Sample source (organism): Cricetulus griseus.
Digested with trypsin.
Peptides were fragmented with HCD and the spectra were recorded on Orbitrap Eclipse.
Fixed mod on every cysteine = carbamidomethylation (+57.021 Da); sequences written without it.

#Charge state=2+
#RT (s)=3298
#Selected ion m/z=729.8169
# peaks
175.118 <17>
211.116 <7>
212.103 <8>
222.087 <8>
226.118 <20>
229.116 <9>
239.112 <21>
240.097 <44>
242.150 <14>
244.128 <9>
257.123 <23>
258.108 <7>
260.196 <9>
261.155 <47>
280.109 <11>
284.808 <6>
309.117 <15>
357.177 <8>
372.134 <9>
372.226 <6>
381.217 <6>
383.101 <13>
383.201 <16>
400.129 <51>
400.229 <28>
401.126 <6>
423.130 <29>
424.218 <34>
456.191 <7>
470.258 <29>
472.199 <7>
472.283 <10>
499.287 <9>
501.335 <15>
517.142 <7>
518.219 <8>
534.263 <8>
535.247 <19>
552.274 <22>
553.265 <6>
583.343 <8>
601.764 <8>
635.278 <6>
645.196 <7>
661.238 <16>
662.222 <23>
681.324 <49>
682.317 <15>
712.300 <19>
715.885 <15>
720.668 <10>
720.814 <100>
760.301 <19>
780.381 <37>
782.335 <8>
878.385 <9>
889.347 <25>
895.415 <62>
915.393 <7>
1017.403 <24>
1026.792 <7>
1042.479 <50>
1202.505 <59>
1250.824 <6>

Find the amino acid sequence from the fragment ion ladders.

Precursor: m/z 729.8169; charge: 2+; neutral mass: 1457.619 Da.

From a start of water plus a proton (19.018), the y ions read from the C-terminal end:
y2 261.155: +242.137 = a gap, perhaps E + L/I, or K + N
y3 424.218: +163.063 = Y
y4 552.274: +128.056 = Q
y5 681.324: +129.050 = E
y6 780.381: +99.057 = V
y7 895.415: +115.034 = D
y8 1042.479: +147.064 = F
y9 1202.505: +160.026 = C(+57.02)
The whole peptide (MH+) lies 256.12 above the last y ion, matching perhaps Q + Q

Reading, N- to C-terminus: {256.12}CFDVEQY{242.137} (unresolved stretches are given as masses).

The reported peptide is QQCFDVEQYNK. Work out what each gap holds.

- QQ: calculated 256.117, observed 256.12
- NK: calculated 242.138, observed 242.137
Total: 1457.625 Da calculated, 1457.619 Da from the precursor.

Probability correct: 0.99
Marked peaks:
261.155	y2
424.218	y3
552.274	y4
681.324	y5
780.381	y6
895.415	y7
1042.479	y8
1202.505	y9
601.764	y9(2+)
257.123	b2
244.128	y2-17
534.263	y4-18
535.247	y4-17
878.385	y7-17
239.112	b2-18
240.097	b2-17
400.129	b3-17
661.238	b5-18
662.222	b5-17
760.301	b6-18
889.347	b7-18
1017.403	b8-18
720.814	p-18(2+)
229.116	internal VE
258.108	internal EQ
357.177	internal VEQ
423.130	internal CFD
472.199	internal DVEQ